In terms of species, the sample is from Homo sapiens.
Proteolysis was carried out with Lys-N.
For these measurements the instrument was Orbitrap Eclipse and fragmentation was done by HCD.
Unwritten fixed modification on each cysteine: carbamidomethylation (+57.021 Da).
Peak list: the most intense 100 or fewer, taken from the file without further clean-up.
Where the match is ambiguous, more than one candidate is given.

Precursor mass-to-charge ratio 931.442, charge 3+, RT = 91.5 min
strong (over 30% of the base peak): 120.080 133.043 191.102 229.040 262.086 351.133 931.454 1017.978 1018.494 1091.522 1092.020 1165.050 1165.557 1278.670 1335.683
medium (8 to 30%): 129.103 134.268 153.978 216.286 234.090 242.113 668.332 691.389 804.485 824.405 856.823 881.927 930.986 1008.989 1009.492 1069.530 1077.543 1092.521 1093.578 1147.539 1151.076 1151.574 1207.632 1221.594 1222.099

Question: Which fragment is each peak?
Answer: Imm-F at 120.080; Imm-C(cam) at 133.043; y2 at 191.102; int. CT-CO at 234.090; int. CT at 262.086; y3 at 351.133; b14(2+) at 668.332; b7 at 691.389; b8 at 804.485; b17(2+) at 824.405; b18(2+) at 881.927; b21-H2O(2+) at 1008.989; b21-H2O(2+) iso1 at 1009.492; b21(2+) at 1017.978; b22(2+) at 1091.522; b22(2+) iso1 at 1092.020; b22(2+) iso2 at 1092.521; b11 at 1093.578; b23(2+) at 1165.050; b23(2+) iso1 at 1165.557; b12 at 1207.632; b24(2+) at 1221.594; b24(2+) iso1 at 1222.099; b13 at 1278.670; b14 at 1335.683

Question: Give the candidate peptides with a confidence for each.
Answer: KHTGPGILSMANAGPNTN[Deamidated]GSQFFICTA
Posterior probability: 90%
Could also be: KHTGPGILSMANAGPN[Deamidated]TNGSQFFICTA [5%]
These differ only in where the modification sits.